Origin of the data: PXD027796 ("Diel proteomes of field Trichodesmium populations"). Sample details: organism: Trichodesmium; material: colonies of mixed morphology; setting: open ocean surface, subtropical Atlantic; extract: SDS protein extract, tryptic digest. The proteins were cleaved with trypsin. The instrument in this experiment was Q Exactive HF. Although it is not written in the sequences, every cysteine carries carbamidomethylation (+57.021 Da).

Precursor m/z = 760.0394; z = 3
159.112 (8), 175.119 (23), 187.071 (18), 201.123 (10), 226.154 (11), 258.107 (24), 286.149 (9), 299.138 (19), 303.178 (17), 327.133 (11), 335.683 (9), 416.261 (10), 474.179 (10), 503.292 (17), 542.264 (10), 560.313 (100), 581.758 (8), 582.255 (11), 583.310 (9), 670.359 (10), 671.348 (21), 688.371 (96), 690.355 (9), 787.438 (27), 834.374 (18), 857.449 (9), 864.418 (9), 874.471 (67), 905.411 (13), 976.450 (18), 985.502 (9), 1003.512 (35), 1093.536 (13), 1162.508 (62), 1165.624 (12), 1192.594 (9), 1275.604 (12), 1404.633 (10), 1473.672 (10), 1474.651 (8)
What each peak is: 175.119 = y1 | 303.178 = y2 | 416.261 = y3 | 503.292 = y4 | 560.313 = y5 | 688.371 = y6 | 787.438 = y7 | 874.471 = y8 | 1003.512 = y9 | 187.071 = b2 | 258.107 = b3 | 542.264 = b6 | 1162.508 = b12 | 581.758 = b12(2+) | 1404.633 = b14 | 286.149 = y2-17 | 670.359 = y6-18 | 671.348 = y6-17 | 335.683 = y6-18(2+) | 857.449 = y8-17 | 985.502 = y9-18 | 1474.651 = b15-17 | 201.123 = internal SI | 474.179 = internal PSSSD | 582.255 = b12(2+)+i
First choice: ADAAGRFPSSSDLESVQGSIQR
Posterior probability: 0.99
Molecular formula: C94H152N30O36 | Calculated mass: 2277.0986 Da | Mass error: -1.0 ppm | Bonds covered: 13 of 21 | Measured neutral mass: 2277.096 Da